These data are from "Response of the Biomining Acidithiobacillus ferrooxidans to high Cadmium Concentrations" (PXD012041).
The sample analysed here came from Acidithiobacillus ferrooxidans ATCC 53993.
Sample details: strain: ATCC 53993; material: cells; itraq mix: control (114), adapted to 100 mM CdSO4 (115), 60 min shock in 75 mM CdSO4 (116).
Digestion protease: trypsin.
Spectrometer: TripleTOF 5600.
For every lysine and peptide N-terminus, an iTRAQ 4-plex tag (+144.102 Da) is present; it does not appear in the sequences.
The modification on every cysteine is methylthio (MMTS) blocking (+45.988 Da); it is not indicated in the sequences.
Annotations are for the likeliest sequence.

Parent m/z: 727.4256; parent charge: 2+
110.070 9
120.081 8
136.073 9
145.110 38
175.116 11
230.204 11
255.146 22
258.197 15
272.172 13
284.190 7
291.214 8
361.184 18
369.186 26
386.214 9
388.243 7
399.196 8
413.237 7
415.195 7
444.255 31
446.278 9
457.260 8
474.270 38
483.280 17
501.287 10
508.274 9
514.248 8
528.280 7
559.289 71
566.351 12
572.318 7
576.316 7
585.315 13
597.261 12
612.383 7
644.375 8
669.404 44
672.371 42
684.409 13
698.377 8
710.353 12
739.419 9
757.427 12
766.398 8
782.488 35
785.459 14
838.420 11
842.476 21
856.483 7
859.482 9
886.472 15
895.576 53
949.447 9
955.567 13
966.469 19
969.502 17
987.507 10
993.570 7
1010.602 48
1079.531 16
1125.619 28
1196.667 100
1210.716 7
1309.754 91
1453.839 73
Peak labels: 175.116 is y1 +R; 272.172 is y2 +P; 386.214 is y3 +N; 612.383 is y5 +LI; 669.404 is y6 +G; 782.488 is y7 +I; 895.576 is y8 +L; 1010.602 is y9 +D; 1125.619 is y10 +D; 1196.667 is y11 +A; 258.197 is b1 +I; 444.255 is b3 +AD; 559.289 is b4 +D; 672.371 is b5 +L; 785.459 is b6 +I; 842.476 is b7 +G; 955.567 is b8 +L; 255.146 is y2-NH3; 369.186 is y3-NH3; 993.570 is y9-NH3; 644.375 is a5; 145.110 is tag ion
Matches:
1. IADDLIGLINPR: 0.99
Elemental formula: C62[13C]3H112N17[15N]O19; Theoretical neutral mass: 1452.8422 Da; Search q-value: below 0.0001; Taxon: Acidithiobacillus ferrooxidans; Observed mass: 1452.837 Da